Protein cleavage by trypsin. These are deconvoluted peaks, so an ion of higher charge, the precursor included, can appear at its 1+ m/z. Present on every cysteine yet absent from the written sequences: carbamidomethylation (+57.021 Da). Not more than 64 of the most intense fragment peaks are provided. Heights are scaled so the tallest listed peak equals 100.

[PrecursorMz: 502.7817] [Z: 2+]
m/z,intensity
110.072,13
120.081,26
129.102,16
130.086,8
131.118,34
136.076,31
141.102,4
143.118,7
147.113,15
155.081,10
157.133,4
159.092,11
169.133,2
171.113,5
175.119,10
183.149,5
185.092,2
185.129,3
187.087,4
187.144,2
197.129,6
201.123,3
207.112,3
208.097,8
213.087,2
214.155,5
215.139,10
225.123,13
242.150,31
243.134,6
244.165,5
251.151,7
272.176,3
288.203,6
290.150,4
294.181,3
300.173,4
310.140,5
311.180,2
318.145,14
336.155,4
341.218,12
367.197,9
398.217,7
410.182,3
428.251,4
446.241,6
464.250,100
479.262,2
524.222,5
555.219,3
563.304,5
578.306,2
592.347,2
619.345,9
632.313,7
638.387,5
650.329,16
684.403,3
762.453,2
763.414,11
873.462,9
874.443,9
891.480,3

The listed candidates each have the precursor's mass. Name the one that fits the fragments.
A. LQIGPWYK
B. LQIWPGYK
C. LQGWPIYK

(B)
Matched fragment ions of the b and y series: 6 for A, 8 for B and 5 for C.

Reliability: firm, 99%
Interpreted peaks:
y1 147.113
y3 367.197
y4 464.250
y5 650.329
y6 763.414
y7 891.480
y7++ 446.241
b2 242.150
y1-H2O 129.102
y1-NH3 130.086
y7-NH3 874.443
b2-NH3 225.123
a2 214.155
int(PG) 155.081
int(IW-CO) 272.176
int(IW) 300.173
int(PGY) 318.145
imm. Y 136.076
imm. W 159.092